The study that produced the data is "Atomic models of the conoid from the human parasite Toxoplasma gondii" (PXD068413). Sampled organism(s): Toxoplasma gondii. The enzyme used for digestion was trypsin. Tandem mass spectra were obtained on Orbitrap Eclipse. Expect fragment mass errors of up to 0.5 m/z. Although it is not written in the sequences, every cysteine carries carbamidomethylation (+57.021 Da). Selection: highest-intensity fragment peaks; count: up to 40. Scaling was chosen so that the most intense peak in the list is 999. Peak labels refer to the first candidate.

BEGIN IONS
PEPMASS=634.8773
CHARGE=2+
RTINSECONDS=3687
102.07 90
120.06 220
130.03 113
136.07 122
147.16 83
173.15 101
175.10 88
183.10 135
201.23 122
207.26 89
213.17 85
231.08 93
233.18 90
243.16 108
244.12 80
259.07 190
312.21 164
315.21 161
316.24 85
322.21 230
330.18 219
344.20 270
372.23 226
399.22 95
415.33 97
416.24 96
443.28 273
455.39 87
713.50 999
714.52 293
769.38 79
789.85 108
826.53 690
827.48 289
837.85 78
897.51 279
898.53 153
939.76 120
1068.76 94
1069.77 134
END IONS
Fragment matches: 147.16 y1 +K, 315.21 y3 +PA, 416.24 y4 +T, 713.50 y7 +PLS, 826.53 y8 +I, 939.76 y9 +L, 1068.76 y10 +E, 201.23 b2 +VT, 330.18 b3 +E, 443.28 b4 +L, 130.03 y1-NH3, 399.22 y4-NH3, 183.10 b2-H2O, 312.21 b3-H2O, 173.15 a2, 415.33 a4, 714.52 y7 isotope, 827.48 y8 isotope
Suggested sequence: VTELIPLSTPAK
Match confidence: 99%
Could also be: nothing close
PTMs: none; Monoisotopic mass: 1267.7388 Da; Explained intensity: 58%; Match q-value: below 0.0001; Organism: Toxoplasma gondii